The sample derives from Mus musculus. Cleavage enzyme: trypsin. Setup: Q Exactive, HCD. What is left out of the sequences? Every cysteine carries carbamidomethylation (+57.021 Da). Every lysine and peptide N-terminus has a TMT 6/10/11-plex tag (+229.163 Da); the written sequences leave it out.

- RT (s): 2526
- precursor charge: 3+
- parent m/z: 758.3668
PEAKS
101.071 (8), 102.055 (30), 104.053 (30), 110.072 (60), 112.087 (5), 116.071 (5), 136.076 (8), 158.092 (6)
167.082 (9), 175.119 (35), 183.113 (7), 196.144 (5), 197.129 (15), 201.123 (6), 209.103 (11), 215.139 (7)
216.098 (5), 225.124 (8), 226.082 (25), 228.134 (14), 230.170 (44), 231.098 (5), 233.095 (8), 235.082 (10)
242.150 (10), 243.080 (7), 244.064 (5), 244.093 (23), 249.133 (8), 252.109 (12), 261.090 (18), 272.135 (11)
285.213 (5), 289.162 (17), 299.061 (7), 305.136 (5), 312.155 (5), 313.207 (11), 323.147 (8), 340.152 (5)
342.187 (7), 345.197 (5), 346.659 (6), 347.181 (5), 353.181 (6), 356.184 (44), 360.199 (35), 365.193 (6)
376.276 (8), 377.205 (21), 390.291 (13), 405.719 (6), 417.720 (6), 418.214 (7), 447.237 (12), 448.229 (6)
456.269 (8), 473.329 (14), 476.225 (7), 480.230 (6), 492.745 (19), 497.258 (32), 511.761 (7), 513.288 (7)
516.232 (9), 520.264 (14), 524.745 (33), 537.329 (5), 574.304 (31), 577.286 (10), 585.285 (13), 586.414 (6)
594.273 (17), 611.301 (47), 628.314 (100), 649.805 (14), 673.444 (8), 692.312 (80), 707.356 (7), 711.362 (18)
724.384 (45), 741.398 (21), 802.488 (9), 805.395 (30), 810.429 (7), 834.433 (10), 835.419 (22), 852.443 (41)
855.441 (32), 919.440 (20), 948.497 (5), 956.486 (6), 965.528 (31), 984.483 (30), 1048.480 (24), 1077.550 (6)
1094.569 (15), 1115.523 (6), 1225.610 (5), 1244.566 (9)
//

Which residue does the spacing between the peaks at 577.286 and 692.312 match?
With a residue mass of 115.027, aspartate (D) matches the gap of 115.026.

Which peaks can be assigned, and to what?
101.071 = immonium Q, 102.055 = immonium E, 104.053 = immonium M, 110.072 = immonium H, 112.087 = immonium R-NH3, 158.092 = y1-NH3, 175.119 = y1, 209.103 = HA internal, 216.098 = NE-CO internal, 226.082 = NE-H2O internal, 228.134 = LN internal, 230.170 = whole tag, 233.095 = EM-CO internal, 242.150 = IQ internal, 243.080 = EM-H2O internal, 244.093 = NE internal, 249.133 = y4++, 252.109 = NH internal, 261.090 = EM internal, 272.135 = y2-NH3, 289.162 = y2, 323.147 = NHA internal, 342.187 = y3-H2O, 360.199 = y3, 365.193 = LNH internal, 377.205 = b1, 418.214 = y7-NH3++, 456.269 = b2-CH4SO, 480.230 = y4-NH3, 497.258 = y4, 513.288 = b3-CH4SO, 520.264 = b2, 577.286 = b3, 594.273 = y5-NH3, 611.301 = y5, 628.314 = b4-CH4SO, 692.312 = b4, 707.356 = y6-NH3, 724.384 = y6, 741.398 = b5-CH4SO, 805.395 = b5, 835.419 = y7-NH3, 852.443 = y7, 855.441 = b6-CH4SO, 919.440 = b6, 948.497 = y8-NH3, 965.528 = y8, 984.483 = b7-CH4SO, 1048.480 = b7, 1077.550 = y9-NH3, 1094.569 = y9, 1115.523 = b8-CH4SO, 1225.610 = y10, 1244.566 = b9-CH4SO

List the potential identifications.
M[Oxidation]E[Methyl]GDLNEMEIQLNHANR
Chance of being right: 90%